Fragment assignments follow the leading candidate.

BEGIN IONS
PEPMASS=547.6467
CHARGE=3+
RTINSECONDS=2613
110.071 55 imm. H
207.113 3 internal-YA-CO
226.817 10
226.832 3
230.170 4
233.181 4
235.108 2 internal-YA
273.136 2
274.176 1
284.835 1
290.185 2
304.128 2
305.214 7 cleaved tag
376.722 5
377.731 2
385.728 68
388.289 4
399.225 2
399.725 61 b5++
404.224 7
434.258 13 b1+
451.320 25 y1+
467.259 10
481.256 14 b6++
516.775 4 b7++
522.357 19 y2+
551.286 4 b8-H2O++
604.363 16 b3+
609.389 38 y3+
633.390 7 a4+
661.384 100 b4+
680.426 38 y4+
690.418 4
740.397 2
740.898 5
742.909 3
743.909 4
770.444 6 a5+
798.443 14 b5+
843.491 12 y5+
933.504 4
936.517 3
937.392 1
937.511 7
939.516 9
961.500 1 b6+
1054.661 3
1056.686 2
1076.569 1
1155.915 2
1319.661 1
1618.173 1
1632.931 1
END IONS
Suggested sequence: [TMTpro]-ELGGHYASAK[TMTpro] [very high, 99%]
Theoretical neutral mass: 1639.9179 Da; Mass error: +0.2 ppm; Intensity explained: 71%; Backbone bonds with an ion: 8 of 9; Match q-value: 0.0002; Organism: Bdellovibrio bacteriovorus; Neutral mass: 1639.918 Da; Order not fixed by the main ion series: L2-G3

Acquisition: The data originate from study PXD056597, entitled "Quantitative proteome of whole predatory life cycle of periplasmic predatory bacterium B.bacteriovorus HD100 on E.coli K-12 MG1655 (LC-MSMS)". Sample species: Bdellovibrio bacteriovorus HD100. Recorded for this sample: strain: HD100 and K-12 MG1655; material: cell pellet; genotype: wild type; medium: Ca/HEPES buffer. Digestion enzyme: trypsin. Acquisition was done on Orbitrap Fusion Lumos.